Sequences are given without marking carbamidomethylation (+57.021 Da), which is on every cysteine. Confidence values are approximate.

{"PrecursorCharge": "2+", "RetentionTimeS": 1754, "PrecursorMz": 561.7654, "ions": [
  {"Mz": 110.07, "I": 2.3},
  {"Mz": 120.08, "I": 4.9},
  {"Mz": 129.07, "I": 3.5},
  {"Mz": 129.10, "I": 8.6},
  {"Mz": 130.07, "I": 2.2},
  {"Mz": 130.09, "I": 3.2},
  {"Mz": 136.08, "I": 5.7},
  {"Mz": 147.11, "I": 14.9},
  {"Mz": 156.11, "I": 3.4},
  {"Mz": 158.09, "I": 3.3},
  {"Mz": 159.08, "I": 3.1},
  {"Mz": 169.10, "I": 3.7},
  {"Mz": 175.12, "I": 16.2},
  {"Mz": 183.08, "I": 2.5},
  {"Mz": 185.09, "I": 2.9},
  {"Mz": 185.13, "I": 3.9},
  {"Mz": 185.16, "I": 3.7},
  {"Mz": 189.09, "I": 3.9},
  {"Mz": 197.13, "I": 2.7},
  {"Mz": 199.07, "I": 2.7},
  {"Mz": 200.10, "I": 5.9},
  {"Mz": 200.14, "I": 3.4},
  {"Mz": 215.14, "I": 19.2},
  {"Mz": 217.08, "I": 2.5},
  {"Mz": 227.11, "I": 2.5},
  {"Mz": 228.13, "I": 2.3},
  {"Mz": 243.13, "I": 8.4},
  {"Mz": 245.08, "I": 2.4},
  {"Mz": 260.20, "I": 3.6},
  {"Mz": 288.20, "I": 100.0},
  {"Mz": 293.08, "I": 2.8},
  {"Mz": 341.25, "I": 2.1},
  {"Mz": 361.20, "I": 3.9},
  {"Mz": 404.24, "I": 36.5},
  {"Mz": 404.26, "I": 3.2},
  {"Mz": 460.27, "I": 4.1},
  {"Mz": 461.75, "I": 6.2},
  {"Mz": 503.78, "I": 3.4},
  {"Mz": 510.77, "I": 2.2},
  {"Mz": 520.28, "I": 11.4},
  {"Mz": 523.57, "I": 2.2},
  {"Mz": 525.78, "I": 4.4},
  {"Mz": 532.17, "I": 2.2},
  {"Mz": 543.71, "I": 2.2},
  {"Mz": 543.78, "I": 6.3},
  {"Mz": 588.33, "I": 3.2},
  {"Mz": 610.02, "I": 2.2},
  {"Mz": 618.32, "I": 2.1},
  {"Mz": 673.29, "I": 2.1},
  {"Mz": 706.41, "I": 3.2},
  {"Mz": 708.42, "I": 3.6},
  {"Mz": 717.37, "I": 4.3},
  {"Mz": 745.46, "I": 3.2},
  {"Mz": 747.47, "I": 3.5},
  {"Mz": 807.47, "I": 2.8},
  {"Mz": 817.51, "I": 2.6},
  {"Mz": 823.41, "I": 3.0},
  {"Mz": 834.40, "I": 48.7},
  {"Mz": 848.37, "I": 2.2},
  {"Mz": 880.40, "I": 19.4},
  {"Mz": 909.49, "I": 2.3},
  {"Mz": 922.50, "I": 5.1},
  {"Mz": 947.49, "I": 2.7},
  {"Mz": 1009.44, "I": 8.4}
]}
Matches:
* LEM(+31.99)EQVWR | 90%
Modified residues: dioxidation on M3 | Elemental formula: C48H75N13O16S | Monoisotopic mass: 1121.5175 Da | Error: -1.2 ppm | Explained intensity: 19% | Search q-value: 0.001 | Measured neutral mass: 1121.516 Da
Labelled peaks:
158.09,y1-NH3
175.12,y1
215.14,a2
243.13,b2
361.20,y2
460.27,y3
588.33,y4
717.37,y5
880.40,y6
1009.44,y7

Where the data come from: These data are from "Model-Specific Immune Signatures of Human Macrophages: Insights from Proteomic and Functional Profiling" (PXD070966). The sample was obtained from Homo sapiens. The protease here was trypsin. Instrument used: Orbitrap Exploris 480. Fragmentation used: HCD.